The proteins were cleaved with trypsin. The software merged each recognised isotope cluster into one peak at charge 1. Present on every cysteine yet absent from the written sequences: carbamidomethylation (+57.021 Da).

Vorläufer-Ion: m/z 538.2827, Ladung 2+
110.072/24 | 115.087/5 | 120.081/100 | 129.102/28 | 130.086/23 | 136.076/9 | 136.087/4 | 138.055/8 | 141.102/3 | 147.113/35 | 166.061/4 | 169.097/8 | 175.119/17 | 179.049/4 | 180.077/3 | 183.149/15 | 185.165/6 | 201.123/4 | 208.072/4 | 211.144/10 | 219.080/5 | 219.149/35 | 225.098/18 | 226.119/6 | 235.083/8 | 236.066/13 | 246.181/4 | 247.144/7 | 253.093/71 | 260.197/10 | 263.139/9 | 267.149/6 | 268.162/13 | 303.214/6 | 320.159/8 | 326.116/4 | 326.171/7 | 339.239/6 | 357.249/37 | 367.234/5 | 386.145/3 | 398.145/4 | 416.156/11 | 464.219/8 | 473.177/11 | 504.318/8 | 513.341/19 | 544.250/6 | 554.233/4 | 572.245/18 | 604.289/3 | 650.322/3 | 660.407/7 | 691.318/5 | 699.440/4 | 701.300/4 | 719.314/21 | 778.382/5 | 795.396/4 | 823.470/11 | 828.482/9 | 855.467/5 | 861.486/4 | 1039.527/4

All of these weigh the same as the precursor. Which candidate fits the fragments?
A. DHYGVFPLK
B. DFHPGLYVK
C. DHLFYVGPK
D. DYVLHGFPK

Chosen: A (DHYGVFPLK).

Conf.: 0.99
What each peak is: 120.08 imm. F | 253.09 b2 | 357.25 y3 | 219.15 internal VF-CO | 147.11 y1 | 129.10 y1-H2O | 110.07 imm. H | 130.09 y1-NH3 | 719.31 b6 | 572.25 b5 | 225.10 a2 | 183.15 internal PL-CO | 416.16 b3 | 823.47 y7 | 473.18 b4 | 211.14 internal PL | 260.20 y2 | 136.08 imm. Y | 320.16 internal YGV | 504.32 y4 | 235.08 b2-H2O | 660.41 y6 | 247.14 internal VF | 544.25 a5 | 339.24 y3-H2O | 691.32 a6 | 701.30 b6-H2O | 554.23 b5-H2O | 398.15 b3-H2O